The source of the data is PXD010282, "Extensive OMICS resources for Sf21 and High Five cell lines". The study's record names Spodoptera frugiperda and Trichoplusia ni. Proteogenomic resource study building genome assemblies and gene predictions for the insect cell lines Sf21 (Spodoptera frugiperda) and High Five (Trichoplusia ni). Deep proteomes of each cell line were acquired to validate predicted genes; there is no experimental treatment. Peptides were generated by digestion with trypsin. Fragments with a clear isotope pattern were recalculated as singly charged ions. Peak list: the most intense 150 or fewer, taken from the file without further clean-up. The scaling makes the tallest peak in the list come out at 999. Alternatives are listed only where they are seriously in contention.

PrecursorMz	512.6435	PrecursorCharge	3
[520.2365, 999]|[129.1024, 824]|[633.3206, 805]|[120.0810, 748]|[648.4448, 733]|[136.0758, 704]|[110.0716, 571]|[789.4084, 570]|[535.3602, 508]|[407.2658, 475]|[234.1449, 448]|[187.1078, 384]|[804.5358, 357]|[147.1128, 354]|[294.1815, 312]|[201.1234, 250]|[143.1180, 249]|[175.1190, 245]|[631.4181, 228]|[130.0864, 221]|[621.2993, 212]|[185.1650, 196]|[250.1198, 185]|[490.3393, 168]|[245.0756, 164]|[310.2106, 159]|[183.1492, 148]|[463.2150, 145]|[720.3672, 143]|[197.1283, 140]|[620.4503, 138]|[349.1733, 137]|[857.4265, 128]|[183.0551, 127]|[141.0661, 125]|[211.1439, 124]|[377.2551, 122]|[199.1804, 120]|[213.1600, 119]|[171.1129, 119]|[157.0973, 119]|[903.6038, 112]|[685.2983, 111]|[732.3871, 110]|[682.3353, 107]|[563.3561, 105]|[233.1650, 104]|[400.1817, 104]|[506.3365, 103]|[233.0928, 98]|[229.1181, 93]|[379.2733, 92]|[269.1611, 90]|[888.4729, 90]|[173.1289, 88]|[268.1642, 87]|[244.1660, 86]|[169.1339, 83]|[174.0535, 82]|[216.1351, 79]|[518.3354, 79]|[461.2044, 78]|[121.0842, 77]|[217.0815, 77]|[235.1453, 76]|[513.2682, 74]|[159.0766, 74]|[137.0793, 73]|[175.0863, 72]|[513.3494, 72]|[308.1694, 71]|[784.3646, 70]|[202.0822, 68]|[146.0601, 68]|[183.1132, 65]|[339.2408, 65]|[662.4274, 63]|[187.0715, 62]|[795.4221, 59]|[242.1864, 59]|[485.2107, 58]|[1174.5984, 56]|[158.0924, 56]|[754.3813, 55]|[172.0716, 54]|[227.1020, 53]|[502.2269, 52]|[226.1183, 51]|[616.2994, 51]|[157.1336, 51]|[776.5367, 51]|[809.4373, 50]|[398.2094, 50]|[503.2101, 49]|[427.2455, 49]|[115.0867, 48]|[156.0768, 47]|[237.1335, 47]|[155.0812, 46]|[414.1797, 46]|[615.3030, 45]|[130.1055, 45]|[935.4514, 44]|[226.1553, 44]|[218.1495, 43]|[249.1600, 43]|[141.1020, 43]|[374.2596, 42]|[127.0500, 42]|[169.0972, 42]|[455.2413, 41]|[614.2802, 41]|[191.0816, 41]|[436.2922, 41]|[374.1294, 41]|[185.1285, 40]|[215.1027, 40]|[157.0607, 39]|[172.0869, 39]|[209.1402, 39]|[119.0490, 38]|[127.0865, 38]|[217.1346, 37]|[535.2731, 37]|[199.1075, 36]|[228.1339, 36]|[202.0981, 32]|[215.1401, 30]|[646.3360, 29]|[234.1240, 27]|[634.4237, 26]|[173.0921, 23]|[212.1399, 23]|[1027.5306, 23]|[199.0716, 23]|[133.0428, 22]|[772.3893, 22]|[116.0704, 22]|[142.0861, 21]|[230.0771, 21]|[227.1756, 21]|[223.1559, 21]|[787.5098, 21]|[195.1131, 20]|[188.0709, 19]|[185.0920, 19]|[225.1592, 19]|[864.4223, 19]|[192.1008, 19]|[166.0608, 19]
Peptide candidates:
* KLPPVLVGVLGNDSK, 0.99
Chemical formula: C70H122N18O20; Precursor mass error: +0.3 ppm; Share of listed intensity explained: 46%; Cleavages seen: 13 of 14; Stretches of unproven order: K1-L2
Interpreted peaks: 147.1128 (y1), 234.1449 (y2), 349.1733 (y3), 463.2150 (y4), 520.2365 (y5), 633.3206 (y6), 732.3871 (y7), 789.4084 (y8), 888.4729 (y9), 242.1864 (b2), 339.2408 (b3), 436.2922 (b4), 535.3602 (b5), 648.4448 (b6), 374.2596 (b7++), 804.5358 (b8), 903.6038 (b9), 129.1024 (y1-H2O), 130.0864 (y1-NH3), 216.1351 (y2-H2O), 502.2269 (y5-H2O), 503.2101 (y5-NH3), 616.2994 (y6-NH3), 772.3893 (y8-NH3), 225.1592 (b2-NH3), 518.3354 (b5-NH3), 631.4181 (b6-NH3), 787.5098 (b8-NH3), 620.4503 (a6), 776.5367 (a8), 294.1815 (int PPV), 310.2106 (int PVL), 374.1294 (int GNDS), 400.1817 (int LGND), 407.2658 (int LPPV), 506.3365 (int PPVLV), 563.3561 (int PPVLVG), 130.1055 (y1-H2O 13C)